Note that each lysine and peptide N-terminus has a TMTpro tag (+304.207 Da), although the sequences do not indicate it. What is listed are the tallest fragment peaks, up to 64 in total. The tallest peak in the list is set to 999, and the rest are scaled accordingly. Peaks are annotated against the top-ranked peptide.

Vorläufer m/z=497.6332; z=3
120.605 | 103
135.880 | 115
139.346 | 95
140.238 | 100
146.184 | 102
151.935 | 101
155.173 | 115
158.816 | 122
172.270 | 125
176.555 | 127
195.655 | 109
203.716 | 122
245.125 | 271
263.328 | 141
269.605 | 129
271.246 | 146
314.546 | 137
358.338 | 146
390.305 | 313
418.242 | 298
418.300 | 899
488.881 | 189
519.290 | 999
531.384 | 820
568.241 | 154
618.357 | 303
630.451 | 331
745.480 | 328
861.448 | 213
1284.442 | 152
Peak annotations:
  418.242 y4
  519.290 y5 +T
  618.357 y6 +V
  861.448 y8 +DQ
  418.300 b1 +I
  531.384 b2 +L
  630.451 b3 +V
  745.480 b4 +D
  245.125 y2-NH3
  390.305 a1
Best match: ILVDQVTGVSR
Match confidence: firm, 99%
Backbone bonds with an ion: 7 of 10
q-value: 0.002
Source protein: ELAV-like protein 4 (Elavl4, Q61701)
Protein's organism: Mus musculus
Measured neutral mass: 1489.878 Da
Order not shown by the fragments: G8-R11

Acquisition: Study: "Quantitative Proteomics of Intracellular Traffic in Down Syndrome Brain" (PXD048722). The sample originates from Mus musculus. The digesting enzyme was trypsin. Acquired on Orbitrap Fusion.